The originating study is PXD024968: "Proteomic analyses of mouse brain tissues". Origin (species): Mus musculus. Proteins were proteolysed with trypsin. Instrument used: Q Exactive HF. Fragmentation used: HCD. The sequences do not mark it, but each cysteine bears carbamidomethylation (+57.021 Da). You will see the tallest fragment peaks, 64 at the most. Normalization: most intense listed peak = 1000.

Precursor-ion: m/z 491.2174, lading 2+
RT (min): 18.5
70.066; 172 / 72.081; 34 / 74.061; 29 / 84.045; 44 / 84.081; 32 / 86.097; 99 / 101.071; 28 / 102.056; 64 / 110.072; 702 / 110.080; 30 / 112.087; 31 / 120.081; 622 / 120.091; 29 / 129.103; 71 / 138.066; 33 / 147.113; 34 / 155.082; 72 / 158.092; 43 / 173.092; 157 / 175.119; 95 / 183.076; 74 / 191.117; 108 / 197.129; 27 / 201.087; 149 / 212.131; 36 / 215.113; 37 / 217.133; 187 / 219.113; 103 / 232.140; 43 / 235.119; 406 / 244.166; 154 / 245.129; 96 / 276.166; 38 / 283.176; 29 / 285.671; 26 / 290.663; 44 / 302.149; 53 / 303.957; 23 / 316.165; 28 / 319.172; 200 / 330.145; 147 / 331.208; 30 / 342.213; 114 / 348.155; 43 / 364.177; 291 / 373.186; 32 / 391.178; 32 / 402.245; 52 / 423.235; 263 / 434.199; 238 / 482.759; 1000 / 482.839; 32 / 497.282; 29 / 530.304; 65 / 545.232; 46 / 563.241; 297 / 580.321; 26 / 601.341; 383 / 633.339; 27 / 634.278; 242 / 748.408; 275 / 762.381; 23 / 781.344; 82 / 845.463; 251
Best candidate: EAFAEDSGR
Confidence: 0.99
Alternatives: none in contention
Modifications: none; Elemental formula: C40H60N12O17; Theoretical neutral mass: 980.4199 Da; Precursor mass error: +0.3 ppm; Bonds covered: 7 of 8; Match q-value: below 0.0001; Protein: Titin (Ttn, A2ASS6); Position in protein: 1007-1015; Organism: Mus musculus; Residues whose order the peaks leave open: E1-A2
Labelled peaks: [(175.119, "y1"), (232.140, "y2"), (319.172, "y3"), (434.199, "y4"), (563.241, "y5"), (634.278, "y6"), (781.344, "y7"), (391.178, "y7++"), (201.087, "b2"), (348.155, "b3"), (158.092, "y1-NH3"), (215.113, "y2-NH3"), (302.149, "y3-NH3"), (545.232, "y5-H2O"), (183.076, "b2-H2O"), (330.145, "b3-H2O"), (102.056, "a1"), (173.092, "a2"), (84.045, "imm E-H2O"), (112.087, "imm R-NH3"), (120.081, "imm F")]